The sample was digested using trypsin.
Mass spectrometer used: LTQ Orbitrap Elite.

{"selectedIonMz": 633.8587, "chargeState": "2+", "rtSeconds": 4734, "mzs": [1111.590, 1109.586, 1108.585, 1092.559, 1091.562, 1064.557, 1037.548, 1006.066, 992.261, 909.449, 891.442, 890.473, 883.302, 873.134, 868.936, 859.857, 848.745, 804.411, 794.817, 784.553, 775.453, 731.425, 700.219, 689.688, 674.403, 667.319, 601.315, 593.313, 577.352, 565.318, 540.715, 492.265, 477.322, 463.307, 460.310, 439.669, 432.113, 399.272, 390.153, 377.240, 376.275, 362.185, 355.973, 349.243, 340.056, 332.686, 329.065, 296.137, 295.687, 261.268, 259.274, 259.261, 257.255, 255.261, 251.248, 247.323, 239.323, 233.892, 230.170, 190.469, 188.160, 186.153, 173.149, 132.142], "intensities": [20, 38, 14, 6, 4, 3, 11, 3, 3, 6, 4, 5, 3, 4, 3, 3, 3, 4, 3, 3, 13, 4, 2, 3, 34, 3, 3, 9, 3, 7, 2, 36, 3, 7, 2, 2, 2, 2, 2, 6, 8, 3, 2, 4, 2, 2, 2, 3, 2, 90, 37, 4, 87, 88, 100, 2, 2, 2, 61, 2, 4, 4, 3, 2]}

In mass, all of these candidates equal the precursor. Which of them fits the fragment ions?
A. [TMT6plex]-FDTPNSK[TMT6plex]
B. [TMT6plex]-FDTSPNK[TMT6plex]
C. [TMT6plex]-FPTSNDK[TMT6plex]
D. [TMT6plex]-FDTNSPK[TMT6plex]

A

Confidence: very strong
Fragment ions:
  230.170 tag ion
  349.243 a1+
  376.275 y1+
  377.240 b1+
  463.307 y2+
  492.265 b2+
  565.318 a3+
  577.352 y3+
  593.313 b3+
  674.403 y4+
  775.453 y5+
  804.411 b5+
  890.473 y6+
  891.442 b6+